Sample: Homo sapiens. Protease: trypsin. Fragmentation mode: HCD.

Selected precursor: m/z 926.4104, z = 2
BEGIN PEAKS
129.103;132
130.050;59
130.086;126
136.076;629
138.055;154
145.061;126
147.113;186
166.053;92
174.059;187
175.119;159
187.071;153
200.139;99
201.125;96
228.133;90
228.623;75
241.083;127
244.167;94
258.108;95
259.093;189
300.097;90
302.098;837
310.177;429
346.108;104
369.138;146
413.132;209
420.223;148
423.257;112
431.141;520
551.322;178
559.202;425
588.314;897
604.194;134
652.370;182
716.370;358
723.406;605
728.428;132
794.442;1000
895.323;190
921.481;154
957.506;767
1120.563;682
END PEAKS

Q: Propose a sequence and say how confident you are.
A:
1) [Carbamyl]-MNGEEQYYAATQLYK (probable, 90%)

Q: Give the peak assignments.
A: 129.103 -> y1-H2O, 130.086 -> y1-NH3, 136.076 -> Y immonium, 147.113 -> y1, 187.071 -> int. GE, 241.083 -> int. EE-H2O, 258.108 -> int. EQ, 259.093 -> int. EE, 310.177 -> y2, 423.257 -> y3, 551.322 -> y4, 604.194 -> b5, 652.370 -> y5, 723.406 -> y6, 794.442 -> y7, 895.323 -> b7, 957.506 -> y8, 1120.563 -> y9